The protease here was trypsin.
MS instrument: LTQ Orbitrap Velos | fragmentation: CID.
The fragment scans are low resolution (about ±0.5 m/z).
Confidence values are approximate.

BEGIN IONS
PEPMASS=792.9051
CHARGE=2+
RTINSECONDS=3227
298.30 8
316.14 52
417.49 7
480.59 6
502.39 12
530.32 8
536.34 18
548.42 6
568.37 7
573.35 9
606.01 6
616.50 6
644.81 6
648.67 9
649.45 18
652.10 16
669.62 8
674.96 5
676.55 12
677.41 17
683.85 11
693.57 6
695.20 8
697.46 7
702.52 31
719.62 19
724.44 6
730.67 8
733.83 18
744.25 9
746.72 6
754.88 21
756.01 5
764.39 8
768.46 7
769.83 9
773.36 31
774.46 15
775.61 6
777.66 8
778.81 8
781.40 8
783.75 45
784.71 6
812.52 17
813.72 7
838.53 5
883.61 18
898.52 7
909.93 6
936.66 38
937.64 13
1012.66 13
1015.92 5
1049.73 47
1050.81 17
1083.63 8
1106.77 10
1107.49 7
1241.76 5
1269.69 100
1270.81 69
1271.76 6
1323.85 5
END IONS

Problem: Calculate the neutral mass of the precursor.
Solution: Evaluating 2 × (m/z − 1.00728) gives 1583.796 Da.

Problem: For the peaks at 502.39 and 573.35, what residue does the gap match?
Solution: For a gap of 70.96, the match is alanine (A), with residue mass 71.04.

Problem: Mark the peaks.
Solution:
298.30  y3-H2O
316.14  y3
502.39  b4
536.34  y5
573.35  b5
649.45  y6
702.52  b6
773.36  b7
774.46  b7+i
783.75  parent-H2O^2
812.52  y7
883.61  y8
936.66  b8
937.64  b8+i
1012.66  y9
1049.73  b9
1050.81  b9+i
1083.63  y10
1106.77  b10
1241.76  a11
1269.69  b11
1270.81  b11+i

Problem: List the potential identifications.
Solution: MKEIAEAYLGYPVT
Probability: 99%
Other candidates: n/a

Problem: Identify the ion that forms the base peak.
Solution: The ion b11 accounts for m/z 1269.69: the first 11 residues (MKEIAEAYLGY), charge 1+.

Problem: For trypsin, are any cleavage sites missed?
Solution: Cleavage did not occur after K2; the total is 1.

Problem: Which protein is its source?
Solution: Heat shock 70 kDa protein 1A (HSPA1A, P0DMV8), residues 127 to 140.